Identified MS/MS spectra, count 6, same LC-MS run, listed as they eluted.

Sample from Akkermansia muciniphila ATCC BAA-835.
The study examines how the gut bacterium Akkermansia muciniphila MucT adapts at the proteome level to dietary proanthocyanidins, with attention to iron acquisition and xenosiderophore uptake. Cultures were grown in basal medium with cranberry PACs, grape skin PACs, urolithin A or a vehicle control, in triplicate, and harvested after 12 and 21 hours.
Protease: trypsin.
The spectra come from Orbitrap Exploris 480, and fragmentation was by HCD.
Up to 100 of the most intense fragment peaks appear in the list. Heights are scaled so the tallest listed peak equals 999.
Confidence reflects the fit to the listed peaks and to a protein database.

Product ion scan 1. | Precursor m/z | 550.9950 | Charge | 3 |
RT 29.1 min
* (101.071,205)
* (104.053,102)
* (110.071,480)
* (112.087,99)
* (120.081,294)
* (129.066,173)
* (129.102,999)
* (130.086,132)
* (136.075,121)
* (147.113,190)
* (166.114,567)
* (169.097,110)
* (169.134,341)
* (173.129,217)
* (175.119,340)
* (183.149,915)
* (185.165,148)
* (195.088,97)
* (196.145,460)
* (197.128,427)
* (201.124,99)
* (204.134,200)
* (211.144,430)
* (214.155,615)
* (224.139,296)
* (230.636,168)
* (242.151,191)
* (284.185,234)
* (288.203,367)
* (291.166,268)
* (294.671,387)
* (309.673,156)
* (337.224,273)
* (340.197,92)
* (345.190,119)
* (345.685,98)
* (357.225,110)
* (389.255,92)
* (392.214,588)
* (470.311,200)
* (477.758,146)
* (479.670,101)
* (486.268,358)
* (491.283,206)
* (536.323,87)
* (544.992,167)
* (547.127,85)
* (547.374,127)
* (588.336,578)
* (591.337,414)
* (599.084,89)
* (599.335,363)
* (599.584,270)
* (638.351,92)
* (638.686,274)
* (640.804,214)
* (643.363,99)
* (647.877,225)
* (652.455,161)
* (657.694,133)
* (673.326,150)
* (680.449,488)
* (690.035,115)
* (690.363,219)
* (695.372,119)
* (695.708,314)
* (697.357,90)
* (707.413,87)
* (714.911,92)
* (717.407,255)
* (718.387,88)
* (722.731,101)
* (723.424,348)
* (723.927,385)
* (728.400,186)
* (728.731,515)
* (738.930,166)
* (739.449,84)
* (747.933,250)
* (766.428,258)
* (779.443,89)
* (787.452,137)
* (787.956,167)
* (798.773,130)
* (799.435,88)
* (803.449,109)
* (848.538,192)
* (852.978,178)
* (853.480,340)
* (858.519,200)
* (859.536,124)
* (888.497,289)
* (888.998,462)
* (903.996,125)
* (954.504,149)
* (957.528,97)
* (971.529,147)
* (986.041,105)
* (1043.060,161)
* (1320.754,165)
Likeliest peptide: SIRLPIPALTEERR (99%)
Modifications: none
Matched intensity: 24%
Order not fixed by the main ion series: S1-I2, T10-E11
Explained peaks: 166.114 (y2 2+), 680.449 (b6), 591.337 (y10 2+), 486.268 (y8 2+), 175.119 (y1), 284.185 (b5 2+), 647.877 (y11 2+), 690.363 (y5), 173.129 (a2), 470.311 (b4), 848.538 (b8), 230.636 (y3 2+), 544.992 (precursor-H2O 3+), 738.930 (b13 2+), 1320.754 (b12), 652.455 (a6), 673.326 (y5-NH3), 954.504 (y8-NH3), 971.529 (y8), 477.758 (y8-NH3 2+), 357.225 (b3), 803.449 (y6), 201.124 (b2), 112.087 (immonium R-NH3), 345.685 (y5 2+), 340.197 (b3-NH3), 389.255 (b7 2+)
Another precursor seems to contribute: QILPIVNGHAMQPLRLYSKPVTSGK/5 at m/z 550.32, with 147.113 (y1), 204.134 (y2), 242.151 (b2), 291.166 (y3), 392.214 (y4), 491.283 (y5), 588.336 (y6)

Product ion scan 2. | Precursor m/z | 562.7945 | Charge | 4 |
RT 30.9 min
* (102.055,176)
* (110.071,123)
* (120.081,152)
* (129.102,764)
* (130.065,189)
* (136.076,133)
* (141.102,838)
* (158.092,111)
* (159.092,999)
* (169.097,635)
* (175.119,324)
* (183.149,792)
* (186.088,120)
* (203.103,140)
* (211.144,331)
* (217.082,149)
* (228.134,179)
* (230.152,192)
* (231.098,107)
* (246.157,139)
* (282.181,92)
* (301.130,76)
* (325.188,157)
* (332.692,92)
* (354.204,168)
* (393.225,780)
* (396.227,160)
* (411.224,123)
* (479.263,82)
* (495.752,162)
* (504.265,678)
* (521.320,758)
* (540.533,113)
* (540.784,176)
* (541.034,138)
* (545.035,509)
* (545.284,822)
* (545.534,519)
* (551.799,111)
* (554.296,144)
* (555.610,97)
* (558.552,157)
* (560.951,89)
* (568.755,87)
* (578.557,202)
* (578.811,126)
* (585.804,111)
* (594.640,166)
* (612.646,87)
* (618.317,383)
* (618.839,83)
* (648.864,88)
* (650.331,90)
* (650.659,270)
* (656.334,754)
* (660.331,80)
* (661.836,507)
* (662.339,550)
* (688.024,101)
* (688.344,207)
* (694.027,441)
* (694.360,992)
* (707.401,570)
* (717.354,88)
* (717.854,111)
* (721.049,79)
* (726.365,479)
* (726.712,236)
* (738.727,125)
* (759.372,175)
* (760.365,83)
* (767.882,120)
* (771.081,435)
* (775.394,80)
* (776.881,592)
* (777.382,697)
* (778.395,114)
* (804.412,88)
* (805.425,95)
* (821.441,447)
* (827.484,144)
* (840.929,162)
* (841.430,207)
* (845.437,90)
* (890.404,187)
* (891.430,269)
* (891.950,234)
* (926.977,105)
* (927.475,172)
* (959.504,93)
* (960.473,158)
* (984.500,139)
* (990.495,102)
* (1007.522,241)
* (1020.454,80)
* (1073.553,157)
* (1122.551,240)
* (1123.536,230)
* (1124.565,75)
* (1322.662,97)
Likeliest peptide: TYLPQNPKAVEWIQQNYR (90%)
Modifications: none
Matched intensity: 17%
Order not fixed by the main ion series: T1-A9, V10-E11, I13-Y17
Explained peaks: 159.092 (immonium W), 504.265 (y7 2+), 821.441 (y6), 618.317 (y9 2+), 175.119 (y1), 1007.522 (y7), 102.055 (immonium E), 927.475 (y15-NH3 2+), 495.752 (y7-NH3 2+), 558.552 (precursor-NH3 4+), 136.076 (immonium Y), 411.224 (y6 2+), 158.092 (y1-NH3), 926.977 (y15-H2O 2+), 990.495 (y7-NH3), 804.412 (y6-NH3)

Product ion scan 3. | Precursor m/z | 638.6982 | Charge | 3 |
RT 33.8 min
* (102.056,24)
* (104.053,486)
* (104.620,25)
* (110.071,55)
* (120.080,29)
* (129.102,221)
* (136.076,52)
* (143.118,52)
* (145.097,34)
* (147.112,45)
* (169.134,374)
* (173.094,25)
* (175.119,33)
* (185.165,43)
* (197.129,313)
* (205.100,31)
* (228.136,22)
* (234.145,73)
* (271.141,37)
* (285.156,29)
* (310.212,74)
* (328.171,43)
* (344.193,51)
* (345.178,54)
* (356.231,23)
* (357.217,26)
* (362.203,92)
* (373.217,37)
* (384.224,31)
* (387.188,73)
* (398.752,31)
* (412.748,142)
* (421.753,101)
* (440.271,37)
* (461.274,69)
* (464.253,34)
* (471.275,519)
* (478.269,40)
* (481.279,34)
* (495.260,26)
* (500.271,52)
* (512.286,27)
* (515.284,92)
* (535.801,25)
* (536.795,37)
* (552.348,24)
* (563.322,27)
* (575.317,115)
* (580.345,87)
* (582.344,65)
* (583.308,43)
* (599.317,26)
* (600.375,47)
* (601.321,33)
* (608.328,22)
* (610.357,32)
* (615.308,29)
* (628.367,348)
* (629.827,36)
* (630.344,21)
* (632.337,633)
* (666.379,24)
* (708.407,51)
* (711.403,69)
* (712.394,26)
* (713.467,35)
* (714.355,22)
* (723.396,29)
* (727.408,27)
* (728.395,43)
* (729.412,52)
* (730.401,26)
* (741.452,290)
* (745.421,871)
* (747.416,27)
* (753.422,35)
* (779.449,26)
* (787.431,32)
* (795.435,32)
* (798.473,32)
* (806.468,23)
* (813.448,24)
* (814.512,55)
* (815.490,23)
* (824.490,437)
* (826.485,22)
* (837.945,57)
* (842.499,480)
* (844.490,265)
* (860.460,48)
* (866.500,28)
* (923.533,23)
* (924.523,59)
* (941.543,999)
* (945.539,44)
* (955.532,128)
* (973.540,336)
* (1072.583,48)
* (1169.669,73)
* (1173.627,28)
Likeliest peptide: KIDSALLTMPVIGNVQSK (99%)
Modifications: none
Matched intensity: 84%
Order not fixed by the main ion series: K1-D3, S4-A5
Explained peaks: 941.543 (y9), 745.421 (y7), 632.337 (y6), 471.275 (y9 2+), 104.053 (immonium M), 842.499 (b8), 824.490 (b8-H2O), 169.134 (internal PV-CO), 628.367 (b6), 973.540 (b9), 197.129 (internal PV), 741.452 (b7), 844.490 (y8), 129.102 (y1-H2O), 412.748 (b8-H2O 2+), 955.532 (b9-H2O), 575.317 (y5), 421.753 (b8 2+), 515.284 (b5), 362.203 (y3), 580.345 (internal PVIGNV), 310.212 (internal PVI), 1169.669 (b11), 234.145 (y2), 387.188 (internal IDSA), 461.274 (y4), 924.523 (y9-NH3), 345.178 (y3-NH3), 344.193 (y3-H2O), 1072.583 (y10), 600.375 (a6), 147.112 (y1), 945.539 (a9), 728.395 (y7-NH3), 328.171 (internal MPV), 478.269 (b9-H2O 2+), 373.217 (y7 2+), 271.141 (internal GNV), 536.795 (y10 2+), 481.279 (internal PVIGN), 610.357 (b6-H2O), 384.224 (internal VIGN), 285.156 (internal IGN), 615.308 (y6-NH3), 1173.627 (y11), 727.408 (b14 2+), 357.217 (b3), 535.801 (b10 2+), 173.094 (y3-NH3 2+), 923.533 (y9-H2O), 228.136 (internal VQ), 826.485 (y8-H2O)

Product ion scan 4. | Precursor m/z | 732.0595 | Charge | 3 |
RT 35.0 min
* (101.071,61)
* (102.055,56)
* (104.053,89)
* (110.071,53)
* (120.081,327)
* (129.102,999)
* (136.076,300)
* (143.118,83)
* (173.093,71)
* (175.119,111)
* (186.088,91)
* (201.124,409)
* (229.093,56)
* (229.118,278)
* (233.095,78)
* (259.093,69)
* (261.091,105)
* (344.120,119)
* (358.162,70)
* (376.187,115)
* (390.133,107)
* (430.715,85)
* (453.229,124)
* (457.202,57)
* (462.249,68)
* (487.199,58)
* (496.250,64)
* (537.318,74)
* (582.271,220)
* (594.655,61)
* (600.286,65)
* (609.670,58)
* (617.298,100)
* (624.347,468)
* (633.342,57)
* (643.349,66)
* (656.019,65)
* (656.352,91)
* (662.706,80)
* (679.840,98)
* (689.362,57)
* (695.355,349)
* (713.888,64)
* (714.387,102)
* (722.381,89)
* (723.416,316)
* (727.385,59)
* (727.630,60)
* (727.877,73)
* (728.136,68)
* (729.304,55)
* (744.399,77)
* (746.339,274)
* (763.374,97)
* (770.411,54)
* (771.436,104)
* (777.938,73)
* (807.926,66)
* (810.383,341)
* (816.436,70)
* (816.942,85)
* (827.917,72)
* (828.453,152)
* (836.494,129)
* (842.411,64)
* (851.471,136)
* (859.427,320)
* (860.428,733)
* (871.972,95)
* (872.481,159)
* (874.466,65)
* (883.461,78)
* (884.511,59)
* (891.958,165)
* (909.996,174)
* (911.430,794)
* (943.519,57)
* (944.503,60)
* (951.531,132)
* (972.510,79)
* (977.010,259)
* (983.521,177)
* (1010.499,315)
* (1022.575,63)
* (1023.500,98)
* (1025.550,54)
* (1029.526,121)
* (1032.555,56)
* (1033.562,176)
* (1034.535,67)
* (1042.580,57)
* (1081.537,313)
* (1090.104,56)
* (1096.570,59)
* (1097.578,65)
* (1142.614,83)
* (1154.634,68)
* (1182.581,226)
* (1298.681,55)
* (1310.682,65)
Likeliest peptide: DLFYTKKEFADLVSYARK (99%)
Modifications: none
Matched intensity: 35%
Order not fixed by the main ion series: D1-L2, Y15-K18
Explained peaks: 129.102 (y1-H2O), 624.347 (y5), 201.124 (a2), 120.081 (immonium F), 723.416 (y6), 136.076 (immonium Y), 229.118 (b2), 983.521 (y16 2+), 909.996 (y15 2+), 828.453 (y14 2+), 951.531 (y8), 836.494 (y7), 376.187 (b3), 714.387 (y12 2+ iso1), 679.840 (b11 2+), 656.352 (y16 3+ iso1), 537.318 (y4), 777.938 (y13 2+), 727.877 (b12-NH3 2+), 1097.578 (precursor 2+), 656.019 (y16 3+), 713.888 (y12 2+), 1022.575 (y9), 727.385 (b12-H2O 2+), 102.055 (immonium E), 1298.681 (y11), 1025.550 (b8)
Another precursor seems to contribute: NNDIVDLGSNQYPSVDWTR/3 at m/z 731.68, with 175.119 (y1), 229.093 (b2), 344.120 (b3), 457.202 (b4), 462.249 (y3), 763.374 (y6), 860.428 (y7)

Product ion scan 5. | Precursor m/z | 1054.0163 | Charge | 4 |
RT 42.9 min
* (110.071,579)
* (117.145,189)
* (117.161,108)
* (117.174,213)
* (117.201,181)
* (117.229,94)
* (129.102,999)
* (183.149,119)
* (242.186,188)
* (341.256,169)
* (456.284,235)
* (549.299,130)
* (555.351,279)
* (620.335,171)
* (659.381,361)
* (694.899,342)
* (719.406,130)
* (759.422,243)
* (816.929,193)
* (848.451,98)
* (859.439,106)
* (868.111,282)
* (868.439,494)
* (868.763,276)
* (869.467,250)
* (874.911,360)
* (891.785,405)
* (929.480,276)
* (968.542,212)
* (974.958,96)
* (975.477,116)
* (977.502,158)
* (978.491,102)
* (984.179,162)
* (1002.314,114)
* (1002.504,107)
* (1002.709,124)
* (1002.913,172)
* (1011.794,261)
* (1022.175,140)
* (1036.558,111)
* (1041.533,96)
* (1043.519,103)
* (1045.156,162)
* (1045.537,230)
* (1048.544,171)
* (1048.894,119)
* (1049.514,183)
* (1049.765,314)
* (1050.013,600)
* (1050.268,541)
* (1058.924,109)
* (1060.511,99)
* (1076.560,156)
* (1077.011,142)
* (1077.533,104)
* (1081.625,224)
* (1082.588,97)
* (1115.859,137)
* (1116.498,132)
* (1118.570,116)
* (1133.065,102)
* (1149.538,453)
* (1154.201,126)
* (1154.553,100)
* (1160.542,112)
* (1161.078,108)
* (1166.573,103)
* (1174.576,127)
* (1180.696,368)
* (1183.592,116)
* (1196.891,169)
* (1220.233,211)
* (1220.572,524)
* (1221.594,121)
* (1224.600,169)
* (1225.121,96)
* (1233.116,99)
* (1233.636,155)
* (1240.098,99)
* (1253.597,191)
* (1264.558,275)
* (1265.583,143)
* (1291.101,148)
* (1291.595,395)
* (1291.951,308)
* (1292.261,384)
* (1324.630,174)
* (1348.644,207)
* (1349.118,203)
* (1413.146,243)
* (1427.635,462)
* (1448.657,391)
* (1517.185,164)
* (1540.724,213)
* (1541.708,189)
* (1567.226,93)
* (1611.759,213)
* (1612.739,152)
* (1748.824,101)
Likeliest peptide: KLVDVAQDVIVHAEDCGTSNGITVHAIYDGDEEVASLSSR (99%)
Modifications: none
Matched intensity: 62%
Order not fixed by the main ion series: K1-L2, A6-D8, G17-T18, S19-I22, G30-D31, S36-R40
Explained peaks: 1050.013 (precursor-NH3 4+ iso1), 110.071 (immonium H), 1050.268 (precursor-NH3 4+ iso2), 1220.572 (y35 3+ iso1), 868.439 (b16 2+), 1427.635 (y13), 1149.538 (y11), 891.785 (b26 3+), 1291.595 (y37 3+), 1448.657 (y28 2+), 1180.696 (b11), 659.381 (b12 2+), 874.911 (y16 2+), 694.899 (b13 2+), 1049.765 (precursor-NH3 4+), 868.111 (b25 3+), 555.351 (b5), 929.480 (b27 3+), 1264.558 (y12), 1011.794 (y29 3+), 869.467 (b8), 759.422 (b14 2+), 1413.146 (y27 2+), 456.284 (b4), 1081.625 (b10), 1540.724 (y14), 1611.759 (y15), 968.542 (b9), 1220.233 (y35 3+), 816.929 (b15 2+), 242.186 (b2), 1049.514 (precursor-H2O 4+), 1324.630 (y38 3+), 620.335 (y6), 341.256 (b3), 1224.600 (b24-NH3 2+), 1517.185 (y29 2+), 977.502 (y9), 1291.101 (y25 2+), 1022.175 (b29 3+), 719.406 (y7), 549.299 (y5), 1174.576 (b23-H2O 2+), 1183.592 (b23 2+), 1160.542 (y22 2+), 859.439 (b16-H2O 2+), 1133.065 (b22 2+), 1748.824 (y16), 1233.116 (b24 2+), 848.451 (y8), 974.958 (y18 2+)

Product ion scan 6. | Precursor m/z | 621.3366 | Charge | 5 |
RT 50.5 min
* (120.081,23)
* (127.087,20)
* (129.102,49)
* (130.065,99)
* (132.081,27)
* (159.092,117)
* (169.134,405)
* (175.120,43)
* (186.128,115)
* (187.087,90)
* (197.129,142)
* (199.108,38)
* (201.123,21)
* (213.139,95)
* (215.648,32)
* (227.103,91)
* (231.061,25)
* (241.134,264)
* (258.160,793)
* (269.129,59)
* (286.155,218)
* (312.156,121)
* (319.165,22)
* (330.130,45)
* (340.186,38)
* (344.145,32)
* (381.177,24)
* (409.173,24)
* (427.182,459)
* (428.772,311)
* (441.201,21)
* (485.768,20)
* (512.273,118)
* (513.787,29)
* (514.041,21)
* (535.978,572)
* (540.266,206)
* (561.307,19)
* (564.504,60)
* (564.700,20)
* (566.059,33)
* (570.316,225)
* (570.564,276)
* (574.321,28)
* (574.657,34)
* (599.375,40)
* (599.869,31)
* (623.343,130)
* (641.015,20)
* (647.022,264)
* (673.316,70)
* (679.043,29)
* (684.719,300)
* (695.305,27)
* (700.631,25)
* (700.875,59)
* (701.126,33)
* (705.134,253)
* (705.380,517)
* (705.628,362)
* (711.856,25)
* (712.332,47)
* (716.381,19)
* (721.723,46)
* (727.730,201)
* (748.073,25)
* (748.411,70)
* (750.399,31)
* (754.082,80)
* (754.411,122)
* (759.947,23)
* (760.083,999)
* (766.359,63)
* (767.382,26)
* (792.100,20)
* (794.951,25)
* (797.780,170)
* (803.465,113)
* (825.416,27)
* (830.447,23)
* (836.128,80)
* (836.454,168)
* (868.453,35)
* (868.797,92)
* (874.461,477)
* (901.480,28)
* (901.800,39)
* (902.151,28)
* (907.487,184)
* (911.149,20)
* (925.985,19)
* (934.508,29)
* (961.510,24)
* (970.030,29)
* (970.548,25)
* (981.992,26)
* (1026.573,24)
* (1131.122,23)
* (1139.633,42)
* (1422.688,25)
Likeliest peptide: WVPVDDLPELAFDHRDIIDLALERVR (99%)
Modifications: none
Matched intensity: 62%
Order not fixed by the main ion series: W1-V2, H14-D16, I17-D19, L20-E23, R24-V25
Explained peaks: 760.083 (y19 3+), 258.160 (a2), 535.978 (y13 3+), 874.461 (y22 3+), 427.182 (internal PVDD), 169.134 (internal VP-CO), 428.772 (y7 2+), 684.719 (y17 3+), 647.022 (y16 3+), 286.155 (b2), 540.266 (internal PVDDL), 727.730 (y18 3+), 907.487 (y23 3+), 797.780 (y20 3+), 197.129 (internal VP), 623.343 (y15 3+), 312.156 (internal PVD), 159.092 (immonium W), 803.465 (y13 2+), 227.103 (internal PE), 836.128 (y21 3+), 673.316 (internal PELAFD), 712.332 (b6), 330.130 (internal VDD), 175.120 (y1), 599.375 (y10 2+), 340.186 (internal LPE), 199.108 (internal PE-CO), 574.657 (y14 3+ iso1), 344.145 (internal DDL), 215.648 (y3 2+), 970.030 (y16 2+), 934.508 (y15 2+), 574.321 (y14 3+), 825.416 (b7), 231.061 (internal DD), 794.951 (y13-NH3 2+), 961.510 (y16-NH3 2+), 1026.573 (y17 2+), 120.081 (immonium F), 441.201 (internal DDLP)